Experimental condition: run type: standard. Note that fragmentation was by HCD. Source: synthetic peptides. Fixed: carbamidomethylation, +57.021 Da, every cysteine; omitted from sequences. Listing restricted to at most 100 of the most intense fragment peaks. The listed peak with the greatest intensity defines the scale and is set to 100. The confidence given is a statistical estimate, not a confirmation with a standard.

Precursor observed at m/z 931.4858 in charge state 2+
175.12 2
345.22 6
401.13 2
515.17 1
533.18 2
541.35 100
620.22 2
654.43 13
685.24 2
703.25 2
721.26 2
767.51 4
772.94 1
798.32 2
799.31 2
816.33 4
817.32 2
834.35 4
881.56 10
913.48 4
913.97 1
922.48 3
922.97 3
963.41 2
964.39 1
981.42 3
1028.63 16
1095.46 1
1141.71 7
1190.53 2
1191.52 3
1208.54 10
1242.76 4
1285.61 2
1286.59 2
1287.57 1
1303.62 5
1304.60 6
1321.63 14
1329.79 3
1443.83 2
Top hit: DDSTNSTLFNLIPVGLR
ID confidence: near certain, 99%
Chemical formula: C81H132N22O28
Calculated mass: 1860.9581 Da
Precursor error: -0.6 ppm
Share of listed intensity explained: 94%
Matched peaks:
y1+	175.12
y3+	345.22
b4-H2O+	401.13
b5-H2O+	515.17
b5+	533.18
y5+	541.35
b6+	620.22
y6+	654.43
b7-H2O+	703.25
b7+	721.26
y7+	767.51
y14++	772.94
b8-H2O+	816.33
b8-NH3+	817.32
b8+	834.35
y8+	881.56
prec-H2O++	922.48
prec-NH3++	922.97
b9-H2O+	963.41
b9-NH3+	964.39
b9+	981.42
y9+	1028.63
b10+	1095.46
y10+	1141.71
b11-H2O+	1190.53
b11-NH3+	1191.52
b11+	1208.54
y11+	1242.76
b12-H2O+	1303.62
b12-NH3+	1304.60
b12+	1321.63
y12+	1329.79
y13+	1443.83